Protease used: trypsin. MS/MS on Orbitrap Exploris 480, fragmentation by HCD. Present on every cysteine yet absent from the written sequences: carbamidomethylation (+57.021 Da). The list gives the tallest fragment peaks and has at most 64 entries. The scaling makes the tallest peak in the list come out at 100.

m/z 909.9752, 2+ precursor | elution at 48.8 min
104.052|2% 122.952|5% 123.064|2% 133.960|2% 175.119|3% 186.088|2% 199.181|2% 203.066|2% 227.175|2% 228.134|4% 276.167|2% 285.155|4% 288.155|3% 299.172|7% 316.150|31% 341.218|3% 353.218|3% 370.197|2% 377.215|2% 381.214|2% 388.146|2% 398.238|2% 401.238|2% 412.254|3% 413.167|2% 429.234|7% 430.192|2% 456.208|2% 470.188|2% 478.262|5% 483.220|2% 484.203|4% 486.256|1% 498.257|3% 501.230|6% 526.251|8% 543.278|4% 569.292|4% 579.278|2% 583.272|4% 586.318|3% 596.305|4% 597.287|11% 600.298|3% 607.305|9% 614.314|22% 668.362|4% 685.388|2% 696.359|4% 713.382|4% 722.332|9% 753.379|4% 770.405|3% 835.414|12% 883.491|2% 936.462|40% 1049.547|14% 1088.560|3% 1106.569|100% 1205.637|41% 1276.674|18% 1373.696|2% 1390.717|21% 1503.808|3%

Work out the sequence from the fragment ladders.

Given a precursor m/z of 909.9752 and a charge of 2+, the neutral mass equals 1817.936 Da.

y-ion ladder, read starting at the C-terminus, from H2O plus a proton (19.018):
y1 175.119: +156.101 = R
y2 276.167: +101.048 = T
y3 377.215: +101.048 = T
y4 478.262: +101.047 = T
y5 607.305: +129.043 = E
y6 722.332: +115.027 = D
y7 835.414: +113.082 = L/I
y8 936.462: +101.048 = T
y9 1049.547: +113.085 = L/I
y10 1106.569: +57.022 = G
y11 1205.637: +99.068 = V
y12 1276.674: +71.037 = A
y13 1390.717: +114.043 = N
y14 1503.808: +113.091 = L/I
Beyond the last y ion, up to the whole peptide (MH+): 315.14 = a gap that could be E + W

From a start of one proton (1.007), the b ions read from the N-terminal end:
b2 203.066: +202.059 = a gap that could be A + M, or D + S
b3 316.150: +113.084 = L/I
b4 429.234: +113.084 = L/I
b5 543.278: +114.044 = N
b6 614.314: +71.036 = A
b7 713.382: +99.068 = V
b8 770.405: +57.023 = G
b9 883.491: +113.086 = L/I

Reading, N- to C-terminus: <202.059>LLNAVGLTLDETTTR (unresolved stretches are given as masses). L = Leu or Ile.

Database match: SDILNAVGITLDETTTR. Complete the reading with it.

202.059 = SD (calculated 202.059)
Its calculated mass is 1817.937 Da, and the precursor gives 1817.936.

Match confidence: confident, 99%
Fragment ions:
m/z 175.12: y1
m/z 186.09: NA internal
m/z 199.18: IL-CO internal
m/z 203.07: b2
m/z 227.18: IL internal
m/z 228.13: LN internal
m/z 276.17: y2
m/z 285.16: NAV internal
m/z 288.16: a3
m/z 299.17: LNA internal
m/z 316.15: b3
m/z 341.22: ILN internal
m/z 377.22: y3
m/z 398.24: LNAV internal
m/z 401.24: a4
m/z 412.25: ILNA internal
m/z 429.23: b4
m/z 478.26: y4
m/z 526.25: b5-NH3
m/z 543.28: b5
m/z 586.32: a6
m/z 596.31: b6-H2O
m/z 597.29: b6-NH3
m/z 607.31: y5
m/z 614.31: b6
m/z 685.39: a7
m/z 696.36: b7-NH3
m/z 713.38: b7
m/z 722.33: y6
m/z 753.38: b8-NH3
m/z 770.41: b8
m/z 835.41: y7
m/z 883.49: b9
m/z 936.46: y8
m/z 1049.55: y9
m/z 1088.56: y10-H2O
m/z 1106.57: y10
m/z 1205.64: y11
m/z 1276.67: y12
m/z 1373.70: y13-NH3
m/z 1390.72: y13
m/z 1503.81: y14